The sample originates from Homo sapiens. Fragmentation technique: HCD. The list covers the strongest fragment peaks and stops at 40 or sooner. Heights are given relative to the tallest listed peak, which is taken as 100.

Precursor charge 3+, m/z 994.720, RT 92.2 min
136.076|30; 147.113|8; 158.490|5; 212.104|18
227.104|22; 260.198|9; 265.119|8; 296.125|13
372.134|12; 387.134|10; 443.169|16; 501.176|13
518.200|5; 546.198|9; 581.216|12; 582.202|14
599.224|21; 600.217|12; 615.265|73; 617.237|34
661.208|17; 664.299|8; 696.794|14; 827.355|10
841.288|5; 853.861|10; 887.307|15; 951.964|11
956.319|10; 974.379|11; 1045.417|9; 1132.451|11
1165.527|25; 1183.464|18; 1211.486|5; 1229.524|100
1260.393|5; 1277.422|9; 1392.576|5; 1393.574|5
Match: SSPNC[Carbamidomethyl]APEC[Carbamidomethyl]NC[Carbamidomethyl]PESYPSAM[Oxidation]YC[Carbamidomethyl]DELK - 99%
Theoretical neutral mass: 2981.1282 Da
Explained intensity: 84%
Labelled peaks: 147.113 -> y1, 260.198 -> y2, 664.299 -> y5, 827.355 -> y6, 974.379 -> y7, 1045.417 -> y8, 1132.451 -> y9, 1229.524 -> y10, 615.265 -> y10++, 1392.576 -> y11, 696.794 -> y11++, 1183.464 -> y19++, 546.198 -> b5, 617.237 -> b6, 1277.422 -> b11, 1165.527 -> y10-CH4SO, 1211.486 -> y10-H2O, 599.224 -> b6-H2O, 600.217 -> b6-NH3, 1260.393 -> b11-NH3, 518.200 -> a5, 212.104 -> internal-PN, 227.104 -> internal-PE, 372.134 -> internal-PNC[Carbamidomethyl], 387.134 -> internal-PEC[Carbamidomethyl], 443.169 -> internal-PNC[Carbamidomethyl]A, 501.176 -> internal-PEC[Carbamidomethyl]N, 661.208 -> internal-PEC[Carbamidomethyl]NC[Carbamidomethyl], 136.076 -> Y immonium, 1393.574 -> y11 13C